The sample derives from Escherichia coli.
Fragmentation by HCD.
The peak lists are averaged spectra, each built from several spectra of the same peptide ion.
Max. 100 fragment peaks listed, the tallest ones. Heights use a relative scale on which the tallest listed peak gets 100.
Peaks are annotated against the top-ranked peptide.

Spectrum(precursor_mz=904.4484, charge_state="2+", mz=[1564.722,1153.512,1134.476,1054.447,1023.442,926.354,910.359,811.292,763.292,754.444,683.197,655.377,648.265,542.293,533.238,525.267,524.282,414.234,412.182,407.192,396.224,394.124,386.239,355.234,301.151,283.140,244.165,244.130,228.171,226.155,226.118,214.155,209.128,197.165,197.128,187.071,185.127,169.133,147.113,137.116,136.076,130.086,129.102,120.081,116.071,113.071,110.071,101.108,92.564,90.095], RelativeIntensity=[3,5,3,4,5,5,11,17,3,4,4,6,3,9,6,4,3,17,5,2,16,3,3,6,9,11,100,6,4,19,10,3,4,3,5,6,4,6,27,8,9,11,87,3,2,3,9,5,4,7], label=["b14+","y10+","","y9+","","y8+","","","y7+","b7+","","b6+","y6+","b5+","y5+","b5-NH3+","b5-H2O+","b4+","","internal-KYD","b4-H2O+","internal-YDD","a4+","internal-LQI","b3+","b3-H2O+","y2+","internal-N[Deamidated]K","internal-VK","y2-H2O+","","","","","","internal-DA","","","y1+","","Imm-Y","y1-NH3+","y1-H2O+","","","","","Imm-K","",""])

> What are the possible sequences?
#1 GN[Deamidated]KLQIVKYDDACDPK | high

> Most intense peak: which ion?
Peak at m/z 244.165, assigned y2+: the last 2 residues (PK), charge 1+.